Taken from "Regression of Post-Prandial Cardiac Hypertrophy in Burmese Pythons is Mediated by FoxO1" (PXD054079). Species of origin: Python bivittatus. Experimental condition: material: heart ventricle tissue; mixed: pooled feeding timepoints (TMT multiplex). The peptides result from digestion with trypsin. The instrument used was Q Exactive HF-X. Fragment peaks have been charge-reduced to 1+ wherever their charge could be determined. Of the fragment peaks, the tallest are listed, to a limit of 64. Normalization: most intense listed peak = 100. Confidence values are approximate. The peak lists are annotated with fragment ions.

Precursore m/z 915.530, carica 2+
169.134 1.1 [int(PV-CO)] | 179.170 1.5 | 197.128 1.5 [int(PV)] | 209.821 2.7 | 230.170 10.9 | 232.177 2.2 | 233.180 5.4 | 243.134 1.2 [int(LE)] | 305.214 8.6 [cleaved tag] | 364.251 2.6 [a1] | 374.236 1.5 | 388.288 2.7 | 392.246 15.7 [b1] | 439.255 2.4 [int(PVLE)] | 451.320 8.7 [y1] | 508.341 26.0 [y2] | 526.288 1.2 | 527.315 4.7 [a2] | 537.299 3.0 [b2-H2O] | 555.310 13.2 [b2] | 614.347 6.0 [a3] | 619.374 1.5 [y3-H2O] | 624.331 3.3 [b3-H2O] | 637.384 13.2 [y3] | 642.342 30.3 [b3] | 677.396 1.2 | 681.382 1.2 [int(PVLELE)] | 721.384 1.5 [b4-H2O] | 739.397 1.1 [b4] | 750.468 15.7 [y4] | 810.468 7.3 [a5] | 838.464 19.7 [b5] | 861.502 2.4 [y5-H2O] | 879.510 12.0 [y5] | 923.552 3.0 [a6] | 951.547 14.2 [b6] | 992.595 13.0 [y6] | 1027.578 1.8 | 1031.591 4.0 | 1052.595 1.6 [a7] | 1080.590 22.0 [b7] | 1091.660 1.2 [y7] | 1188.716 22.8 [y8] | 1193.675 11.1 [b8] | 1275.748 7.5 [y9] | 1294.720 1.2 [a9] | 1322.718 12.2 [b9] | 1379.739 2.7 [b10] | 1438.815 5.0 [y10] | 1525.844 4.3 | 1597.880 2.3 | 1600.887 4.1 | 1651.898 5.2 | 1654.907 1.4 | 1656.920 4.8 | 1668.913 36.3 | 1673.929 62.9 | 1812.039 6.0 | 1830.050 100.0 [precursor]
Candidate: [TMTpro]-SYSPVLELEGK[TMTpro] [0.99]
PTMs: a TMTpro tag on the N-terminus and a TMTpro tag on K11
Chemical formula: C71[13C]14H138N14[15N]4O25
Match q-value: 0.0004